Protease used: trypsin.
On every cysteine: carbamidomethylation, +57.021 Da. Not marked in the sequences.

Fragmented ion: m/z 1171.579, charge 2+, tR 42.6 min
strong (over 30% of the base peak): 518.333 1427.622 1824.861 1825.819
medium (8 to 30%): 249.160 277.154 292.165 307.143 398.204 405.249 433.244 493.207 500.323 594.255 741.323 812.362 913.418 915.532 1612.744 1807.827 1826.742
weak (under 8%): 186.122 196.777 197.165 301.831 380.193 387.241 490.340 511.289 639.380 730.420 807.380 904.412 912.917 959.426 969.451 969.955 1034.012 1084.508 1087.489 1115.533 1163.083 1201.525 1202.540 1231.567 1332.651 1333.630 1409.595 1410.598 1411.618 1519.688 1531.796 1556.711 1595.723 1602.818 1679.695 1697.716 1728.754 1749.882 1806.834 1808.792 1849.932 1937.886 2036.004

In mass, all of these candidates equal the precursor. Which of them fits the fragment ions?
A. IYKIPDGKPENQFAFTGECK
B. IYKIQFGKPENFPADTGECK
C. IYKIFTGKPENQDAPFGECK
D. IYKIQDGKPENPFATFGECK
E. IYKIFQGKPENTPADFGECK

Selected: A, IYKIPDGKPENQFAFTGECK. Match counts for b and y ions: 20 for A, 11 for B, 11 for C, 13 for D and 10 for E.

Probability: 99%
Marked peaks:
186.122 int(GK)
249.160 a2
277.154 b2
292.165 int(YK)
307.143 y2
387.241 b3-H2O
398.204 int(PDGK)
405.249 b3
490.340 a4
493.207 y4
500.323 b4-H2O
518.333 b4
594.255 y5
730.420 b6
741.323 y6
812.362 y7
904.412 y16-NH3++
912.917 y16++
915.532 b8
959.426 y8
969.451 y17++
1087.489 y9
1201.525 y10
1410.598 y12-NH3
1427.622 y12
1595.723 y14-NH3
1612.744 y14
1849.932 b16
1937.886 y17
2036.004 b18